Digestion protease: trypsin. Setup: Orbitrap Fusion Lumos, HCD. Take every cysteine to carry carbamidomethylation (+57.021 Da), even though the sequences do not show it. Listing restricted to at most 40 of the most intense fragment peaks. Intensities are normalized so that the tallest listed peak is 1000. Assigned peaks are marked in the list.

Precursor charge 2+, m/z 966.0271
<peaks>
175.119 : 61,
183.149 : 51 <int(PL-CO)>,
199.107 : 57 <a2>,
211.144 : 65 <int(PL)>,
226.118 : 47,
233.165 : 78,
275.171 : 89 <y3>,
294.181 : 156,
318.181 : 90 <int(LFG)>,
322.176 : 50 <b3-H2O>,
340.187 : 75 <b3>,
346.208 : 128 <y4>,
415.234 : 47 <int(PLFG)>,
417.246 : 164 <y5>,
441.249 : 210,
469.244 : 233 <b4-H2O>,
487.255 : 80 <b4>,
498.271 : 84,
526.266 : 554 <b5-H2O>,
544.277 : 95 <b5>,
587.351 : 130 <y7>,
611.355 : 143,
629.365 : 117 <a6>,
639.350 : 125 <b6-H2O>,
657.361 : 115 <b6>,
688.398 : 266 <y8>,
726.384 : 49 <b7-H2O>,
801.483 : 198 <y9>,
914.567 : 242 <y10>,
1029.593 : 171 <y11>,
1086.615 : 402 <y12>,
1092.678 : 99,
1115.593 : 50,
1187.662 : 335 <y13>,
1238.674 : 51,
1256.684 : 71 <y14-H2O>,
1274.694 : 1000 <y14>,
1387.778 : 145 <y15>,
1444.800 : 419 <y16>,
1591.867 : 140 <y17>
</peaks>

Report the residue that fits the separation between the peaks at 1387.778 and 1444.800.
Here the gap is 57.022, a match for glycine (G) with its residue mass of 57.021.

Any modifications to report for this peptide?
Yes. Modification list: deamidation on N10.

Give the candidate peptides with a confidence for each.
EPLFGISTGN[Deamidated]LITGLAAGAK
Estimated confidence: 99%
Runners-up: none in contention

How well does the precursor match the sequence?
Compared with the calculated m/z (966.0278), the error amounts to -0.8 ppm.

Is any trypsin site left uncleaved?
There are none.

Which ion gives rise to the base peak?
m/z 1274.694 corresponds to y14, i.e. the last 14 residues (STGNLITGLAAGAK), charge 1+.

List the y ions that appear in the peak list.
y3, y4, y5, y7, y8, y9, y10, y11, y12, y13, y14, y15, y16 and y17.